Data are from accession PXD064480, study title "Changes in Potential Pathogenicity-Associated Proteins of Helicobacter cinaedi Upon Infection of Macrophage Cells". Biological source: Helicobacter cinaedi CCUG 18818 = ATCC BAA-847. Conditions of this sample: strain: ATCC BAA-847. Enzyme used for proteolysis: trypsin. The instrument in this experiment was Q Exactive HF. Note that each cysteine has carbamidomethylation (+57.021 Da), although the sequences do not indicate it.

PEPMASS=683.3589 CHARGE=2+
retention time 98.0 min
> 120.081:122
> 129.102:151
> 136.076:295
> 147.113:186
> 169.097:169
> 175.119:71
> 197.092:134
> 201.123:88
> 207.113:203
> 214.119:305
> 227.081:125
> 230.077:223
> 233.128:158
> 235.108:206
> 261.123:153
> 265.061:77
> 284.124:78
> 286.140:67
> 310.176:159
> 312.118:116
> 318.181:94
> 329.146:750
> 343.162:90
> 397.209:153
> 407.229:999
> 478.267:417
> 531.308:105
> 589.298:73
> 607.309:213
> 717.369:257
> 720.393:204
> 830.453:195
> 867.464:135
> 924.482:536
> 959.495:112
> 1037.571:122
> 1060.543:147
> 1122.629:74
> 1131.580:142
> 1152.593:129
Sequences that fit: {"VNDLGFIEAPYK": "99%"}
Mods: none
Formula: C64H96N14O19
Monoisotopic mass: 1364.6976 Da
Precursor mass error: +4.1 ppm
Explained intensity: 75%
Backbone bonds with an ion: 10 of 11
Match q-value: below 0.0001
Organism: Helicobacter cinaedi
Observed mass: 1364.703 Da
Residues whose order the peaks leave open: V1-N2
What each peak is: 407.229 = y3, 329.146 = b3, 924.482 = y8, 478.267 = y4, 214.119 = b2, 136.076 = immonium Y, 230.077 = internal-ND, 607.309 = y5, 720.393 = y6, 147.113 = y1, 169.097 = internal-AP, 310.176 = y2, 233.128 = internal-PY-CO, 261.123 = internal-PY, 129.102 = y1-H2O, 867.464 = y7, 197.092 = b2-NH3, 1152.593 = y10, 1037.571 = y9, 120.081 = immonium F, 312.118 = b3-NH3, 318.181 = internal-LGF, 343.162 = internal-NDL, 589.298 = y5-H2O, 286.140 = internal-DLG